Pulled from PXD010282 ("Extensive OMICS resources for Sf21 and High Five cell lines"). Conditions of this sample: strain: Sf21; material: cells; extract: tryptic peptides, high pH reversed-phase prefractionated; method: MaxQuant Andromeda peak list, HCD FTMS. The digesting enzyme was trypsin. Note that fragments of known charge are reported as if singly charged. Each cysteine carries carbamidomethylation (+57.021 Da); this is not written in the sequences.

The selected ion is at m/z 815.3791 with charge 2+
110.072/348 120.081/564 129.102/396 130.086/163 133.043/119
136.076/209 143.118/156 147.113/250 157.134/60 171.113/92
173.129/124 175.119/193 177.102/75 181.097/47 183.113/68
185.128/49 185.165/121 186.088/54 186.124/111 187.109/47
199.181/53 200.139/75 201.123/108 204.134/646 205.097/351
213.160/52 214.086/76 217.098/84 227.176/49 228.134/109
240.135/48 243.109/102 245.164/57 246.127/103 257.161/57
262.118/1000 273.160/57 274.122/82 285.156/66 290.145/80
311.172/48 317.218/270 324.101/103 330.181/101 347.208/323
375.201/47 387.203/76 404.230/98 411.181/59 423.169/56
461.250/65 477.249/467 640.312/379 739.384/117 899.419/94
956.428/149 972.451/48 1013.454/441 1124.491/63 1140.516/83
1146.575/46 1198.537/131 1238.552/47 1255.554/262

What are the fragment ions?
147.11 y1 +K; 204.13 y2 +G; 317.22 y3 +I; 477.25 y4 +C; 640.31 y5 +Y; 739.38 y6 +V; 899.42 y7 +C; 956.43 y8 +G; 1013.45 y9 +G; 1198.54 y11 +GQ; 1255.55 y12 +G; 205.10 b2 +FG; 262.12 b3 +G; 375.20 b4 +L; 129.10 y1-H2O; 130.09 y1-NH3; 186.12 y2-H2O; 187.11 y2-NH3; 1124.49 y10-NH3; 177.10 a2; 347.21 a4; 143.12 GL-CO internal; 171.11 GL internal; 186.09 GQ internal; 228.13 GGL internal; 243.11 GGQ internal; 246.13 CI-CO internal; 274.12 CI internal; 285.16 GGLG internal; 324.10 YC internal; 423.17 CVY internal; 120.08 imm(F); 133.04 imm(C(cam)); 136.08 imm(Y)

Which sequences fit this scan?
FGGLGGQGGCVYCIGK
Conf.: very high, 99%
Alternatives: none found

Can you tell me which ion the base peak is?
The peak at m/z 262.118 is assigned to b3, which represents the first 3 residues (FGG), charge 1+.

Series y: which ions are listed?
y1, y2, y3, y4, y5, y6, y7, y8, y9, y11 and y12.